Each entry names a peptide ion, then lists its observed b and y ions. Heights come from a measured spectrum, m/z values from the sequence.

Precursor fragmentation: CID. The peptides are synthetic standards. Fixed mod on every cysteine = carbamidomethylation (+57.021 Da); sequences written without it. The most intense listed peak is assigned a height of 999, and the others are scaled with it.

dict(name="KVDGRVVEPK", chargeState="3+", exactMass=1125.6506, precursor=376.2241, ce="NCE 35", mz=np.array([147.11, 187.11, 228.17, 244.17, 328.20, 343.20, 364.23, 392.74, 442.25, 450.25, 472.28, 490.78, 499.79, 556.32]), ab=np.array([70, 30, 20, 989, 20, 260, 90, 839, 999, 340, 20, 100, 609, 10]), annotation=["y1", "y3(2+)", "b2", "y2", "b6(2+)", "b3", "y6(2+)", "y7(2+)", "b8(2+)", "y8(2+)", "y4", "b9(2+)", "y9(2+)", "b5"])

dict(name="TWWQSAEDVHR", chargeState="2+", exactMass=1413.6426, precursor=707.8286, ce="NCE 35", mz=np.array([288.13, 312.18, 363.68, 411.25, 471.23, 474.21, 526.27, 564.27, 602.27, 620.77, 655.32, 657.30, 689.30, 726.35, 760.34, 813.38, 889.38, 941.44, 1004.41, 1103.48, 1127.52, 1240.54]), ab=np.array([380, 140, 10, 140, 20, 150, 250, 999, 60, 10, 270, 120, 150, 330, 40, 919, 40, 470, 50, 50, 599, 160]), annotation=["b2", "y2", "y6(2+)", "y3", "y8(2+)", "b3", "y4", "y9(2+)", "b4", "b10(2+)", "y5", "y10(2+)", "b5", "y6", "b6", "y7", "b7", "y8", "b8", "b9", "y9", "b10"])

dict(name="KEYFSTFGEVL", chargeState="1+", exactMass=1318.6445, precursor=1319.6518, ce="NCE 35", mz=np.array([568.28, 655.31, 756.36, 903.42, 960.45, 1062.51, 1089.49, 1188.56, 1191.56]), ab=np.array([50, 40, 40, 190, 30, 20, 420, 999, 10]), annotation=["b4", "b5", "b6", "b7", "b8", "y9", "b9", "b10", "y10"])

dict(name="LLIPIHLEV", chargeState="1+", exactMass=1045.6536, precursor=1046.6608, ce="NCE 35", mz=np.array([497.27, 550.40, 687.46, 707.41, 800.54, 820.49, 929.58]), ab=np.array([240, 10, 490, 999, 569, 160, 440]), annotation=["y4", "b5", "b6", "y6", "b7", "y7", "b8"])

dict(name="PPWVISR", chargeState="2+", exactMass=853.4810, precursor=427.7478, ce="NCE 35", mz=np.array([175.12, 195.11, 262.15, 330.70, 375.24, 379.22, 381.19, 474.30, 480.26, 593.34, 660.38, 680.38, 757.44]), ab=np.array([20, 20, 30, 30, 150, 999, 30, 290, 30, 20, 240, 20, 280]), annotation=["y1", "b2", "y2", "y5(2+)", "y3", "y6(2+)", "b3", "y4", "b4", "b5", "y5", "b6", "y6"])

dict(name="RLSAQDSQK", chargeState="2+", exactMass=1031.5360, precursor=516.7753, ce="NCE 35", mz=np.array([147.11, 270.19, 275.17, 278.66, 303.15, 336.18, 357.22, 362.20, 379.69, 428.26, 438.72, 443.72, 477.23, 556.32, 605.29, 671.35, 676.33, 758.38, 763.36, 876.44, 886.44]), ab=np.array([28, 56, 42, 28, 28, 42, 42, 647, 42, 42, 197, 42, 84, 141, 141, 999, 28, 225, 14, 56, 422]), annotation=["y1", "b2", "y2", "b5(2+)", "y5(2+)", "b6(2+)", "b3", "y3", "b7(2+)", "b4", "y8(2+)", "b8(2+)", "y4", "b5", "y5", "b6", "y6", "b7", "y7", "y8", "b8"])

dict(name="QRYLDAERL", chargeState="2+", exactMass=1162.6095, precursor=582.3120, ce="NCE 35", mz=np.array([285.17, 288.20, 417.25, 488.28, 516.76, 518.28, 561.31, 603.31, 676.34, 716.39, 747.38, 876.42, 879.46]), ab=np.array([43, 128, 14, 999, 400, 29, 57, 100, 899, 57, 43, 128, 143]), annotation=["b2", "y2", "y3", "y4", "b8(2+)", "y8(2+)", "b4", "y5", "b5", "y6", "b6", "b7", "y7"])

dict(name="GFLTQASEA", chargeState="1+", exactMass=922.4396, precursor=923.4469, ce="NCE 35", mz=np.array([318.18, 377.17, 505.23, 547.29, 606.27, 618.32, 705.36, 719.36, 834.40, 866.43]), ab=np.array([10, 10, 73, 104, 83, 260, 219, 73, 999, 10]), annotation=["b3", "y4", "y5", "b5", "y6", "b6", "b7", "y7", "b8", "y8"])

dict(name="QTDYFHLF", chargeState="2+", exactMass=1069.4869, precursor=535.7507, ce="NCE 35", mz=np.array([166.09, 230.11, 279.17, 345.14, 363.68, 396.67, 416.23, 421.20, 453.21, 471.72, 508.20, 563.30, 726.36, 792.33, 841.39, 905.42, 942.44]), ab=np.array([333, 42, 146, 42, 62, 42, 375, 187, 520, 104, 229, 999, 187, 104, 146, 125, 42]), annotation=["y1", "b2", "y2", "b3", "y5(2+)", "b6(2+)", "y3", "y6(2+)", "b7(2+)", "y7(2+)", "b4", "y4", "y5", "b6", "y6", "b7", "y7"])

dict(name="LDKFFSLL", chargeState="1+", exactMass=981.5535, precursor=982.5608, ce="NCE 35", mz=np.array([357.21, 504.28, 626.35, 651.35, 738.38, 754.45, 851.47, 869.48]), ab=np.array([20, 80, 20, 190, 200, 110, 999, 30]), annotation=["b3", "b4", "y5", "b5", "b6", "y6", "b7", "y7"])

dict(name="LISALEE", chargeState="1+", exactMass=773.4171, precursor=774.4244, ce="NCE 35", mz=np.array([227.18, 277.10, 314.21, 385.24, 390.19, 461.22, 498.33, 548.26, 627.37, 661.34]), ab=np.array([30, 60, 40, 490, 100, 90, 719, 390, 999, 120]), annotation=["b2", "y2", "b3", "b4", "y3", "y4", "b5", "y5", "b6", "y6"])

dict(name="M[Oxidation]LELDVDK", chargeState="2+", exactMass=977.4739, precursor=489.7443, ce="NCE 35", mz=np.array([147.11, 261.13, 262.14, 361.21, 390.17, 476.24, 503.25, 589.32, 618.28, 717.35, 718.36, 831.45, 832.38]), ab=np.array([21, 340, 128, 170, 255, 149, 32, 468, 106, 74, 999, 96, 96]), annotation=["y1", "b2", "y2", "y3", "b3", "y4", "b4", "y5", "b5", "b6", "y6", "y7", "b7"])